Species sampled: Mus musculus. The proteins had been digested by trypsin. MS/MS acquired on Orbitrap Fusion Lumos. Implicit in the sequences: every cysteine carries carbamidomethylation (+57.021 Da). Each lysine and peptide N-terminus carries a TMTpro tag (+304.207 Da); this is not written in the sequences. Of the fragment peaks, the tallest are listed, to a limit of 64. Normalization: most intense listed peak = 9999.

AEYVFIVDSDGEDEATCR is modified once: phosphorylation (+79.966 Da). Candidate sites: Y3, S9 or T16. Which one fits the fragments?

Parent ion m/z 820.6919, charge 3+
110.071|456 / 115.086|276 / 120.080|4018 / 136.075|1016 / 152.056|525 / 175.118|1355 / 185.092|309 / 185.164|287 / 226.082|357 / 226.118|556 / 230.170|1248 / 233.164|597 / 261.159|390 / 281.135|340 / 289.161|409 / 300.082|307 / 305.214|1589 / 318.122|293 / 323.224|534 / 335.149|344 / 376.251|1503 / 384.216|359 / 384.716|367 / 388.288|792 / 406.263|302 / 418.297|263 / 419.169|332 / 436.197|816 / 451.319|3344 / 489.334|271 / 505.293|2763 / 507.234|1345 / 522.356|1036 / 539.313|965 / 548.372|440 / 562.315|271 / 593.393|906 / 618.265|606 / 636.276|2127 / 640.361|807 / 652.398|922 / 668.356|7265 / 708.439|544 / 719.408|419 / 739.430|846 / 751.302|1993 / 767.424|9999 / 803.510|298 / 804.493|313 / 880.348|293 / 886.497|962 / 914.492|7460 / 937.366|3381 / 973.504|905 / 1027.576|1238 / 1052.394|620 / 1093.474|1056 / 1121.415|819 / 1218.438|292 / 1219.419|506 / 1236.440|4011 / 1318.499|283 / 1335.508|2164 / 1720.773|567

The modification resides on S9; written in full, AEYVFIVDS[Phospho]DGEDEATCR. ion(s): b(3) at 668.356, b(4) at 767.424 and b(5) at 914.492 | fits: S9 | does not fit: Y3. Agreement with y(5) at 636.276, y(6) at 751.302 and y(8) at 937.366 is found for S9 but not for T16.

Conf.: 0.99
Annotation:
y(1)	175.12
y(2)	335.15
y(3)	436.20
y(4)	507.23
y(5)	636.28
y(6)	751.30
y(7)	880.35
y(8)	937.37
y(9)	1052.39
b(1)	376.25
b(2)	505.29
b(3)	668.36
b(4)	767.42
b(5)	914.49
b(6)	1027.58
y(2)-NH3	318.12
y(3)-NH3	419.17
y(5)-H2O	618.27
y(10)-H3PO4	1121.42
y(11)-H3PO4	1236.44
y(12)-H3PO4	1335.51
a(3)	640.36
a(4)	739.43
a(5)	886.50
internal FI-CO	233.16
internal FI	261.16
Imm-F	120.08
Imm-Y	136.08
tag ion	305.21